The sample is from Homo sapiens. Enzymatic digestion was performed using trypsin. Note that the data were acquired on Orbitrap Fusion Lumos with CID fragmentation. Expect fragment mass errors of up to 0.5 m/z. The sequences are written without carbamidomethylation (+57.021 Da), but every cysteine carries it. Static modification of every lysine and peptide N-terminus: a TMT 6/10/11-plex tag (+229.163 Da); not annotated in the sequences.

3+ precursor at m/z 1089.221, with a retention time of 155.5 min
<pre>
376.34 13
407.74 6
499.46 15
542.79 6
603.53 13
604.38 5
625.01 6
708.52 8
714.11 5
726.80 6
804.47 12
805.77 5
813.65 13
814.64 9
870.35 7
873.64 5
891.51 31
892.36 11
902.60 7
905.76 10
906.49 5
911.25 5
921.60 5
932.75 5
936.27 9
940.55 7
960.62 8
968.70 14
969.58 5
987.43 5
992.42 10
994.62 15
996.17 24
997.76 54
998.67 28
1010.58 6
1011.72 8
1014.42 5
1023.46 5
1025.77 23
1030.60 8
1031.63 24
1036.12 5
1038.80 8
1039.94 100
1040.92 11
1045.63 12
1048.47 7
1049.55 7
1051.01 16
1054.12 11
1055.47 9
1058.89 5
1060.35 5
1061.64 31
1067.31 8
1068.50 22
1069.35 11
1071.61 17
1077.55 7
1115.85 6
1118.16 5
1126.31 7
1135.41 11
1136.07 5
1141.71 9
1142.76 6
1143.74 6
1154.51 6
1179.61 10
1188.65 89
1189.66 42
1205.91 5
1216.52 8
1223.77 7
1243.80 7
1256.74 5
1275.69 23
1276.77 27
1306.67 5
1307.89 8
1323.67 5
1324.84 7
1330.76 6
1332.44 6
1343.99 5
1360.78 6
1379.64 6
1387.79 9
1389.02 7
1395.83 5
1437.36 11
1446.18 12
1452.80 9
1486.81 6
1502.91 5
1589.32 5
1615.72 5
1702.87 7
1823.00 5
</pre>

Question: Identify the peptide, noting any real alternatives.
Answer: {"MQNNSSPSISPNTSFTSDGSPSPLGGIK": 0.99}

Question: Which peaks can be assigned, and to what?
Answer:
y1: 376.34
y8^2: 499.46
y4: 603.53
y4 M+1: 604.38
b5: 804.47
y6: 813.65
b6: 891.51
b6 M+1: 892.36
b15-H2O^2: 902.60
y18^2: 996.17
y8: 997.76
y8 M+1: 998.67
y19-H2O^2: 1030.60
y19^2: 1039.94
b18-H2O^2: 1054.12
b20^2: 1135.41
y10: 1141.71
y10 M+1: 1142.76
b9: 1188.65
b9 M+1: 1189.66
y11: 1256.74
b10 or b23^2: 1275.69
b25^2: 1360.78
b27^2: 1446.18
b12: 1486.81

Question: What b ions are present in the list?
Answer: b5, b6, b9, b12, b20, b25 and b27.

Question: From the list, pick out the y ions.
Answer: y1, y4, y6, y8, y10, y11, y18 and y19.

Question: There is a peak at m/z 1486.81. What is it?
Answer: The signal at m/z 1486.81 is annotated b12: the first 12 residues (MQNNSSPSISPN), charge 1+.